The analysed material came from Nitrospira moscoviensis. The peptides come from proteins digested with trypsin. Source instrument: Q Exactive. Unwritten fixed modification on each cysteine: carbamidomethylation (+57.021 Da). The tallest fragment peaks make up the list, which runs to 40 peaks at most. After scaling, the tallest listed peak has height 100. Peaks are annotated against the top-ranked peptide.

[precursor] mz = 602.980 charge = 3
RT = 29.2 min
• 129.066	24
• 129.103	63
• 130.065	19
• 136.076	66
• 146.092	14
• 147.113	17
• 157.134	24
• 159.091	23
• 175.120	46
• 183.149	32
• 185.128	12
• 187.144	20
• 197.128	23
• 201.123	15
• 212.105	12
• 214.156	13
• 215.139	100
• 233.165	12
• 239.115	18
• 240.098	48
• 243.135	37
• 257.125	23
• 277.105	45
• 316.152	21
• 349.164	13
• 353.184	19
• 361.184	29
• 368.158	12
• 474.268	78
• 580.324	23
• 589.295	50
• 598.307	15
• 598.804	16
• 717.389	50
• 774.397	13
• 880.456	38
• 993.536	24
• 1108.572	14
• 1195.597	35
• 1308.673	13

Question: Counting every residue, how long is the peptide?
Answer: Peptide length = 15 residues.

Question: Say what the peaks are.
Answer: {"136.076": "immonium Y", "175.120": "y1", "201.123": "internal LS", "215.139": "a2", "243.135": "b2", "257.125": "internal QQ", "316.152": "internal LSD", "353.184": "b3-H2O", "361.184": "y3", "474.268": "y4", "589.295": "y5", "598.307": "y10++", "598.804": "y10++ 13C", "717.389": "y6", "774.397": "y13-NH3++", "880.456": "y7", "993.536": "y8", "1108.572": "y9", "1195.597": "y10", "1308.673": "y11"}

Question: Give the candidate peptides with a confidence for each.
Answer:
1. LEQQLSDLYKDIGER - 0.99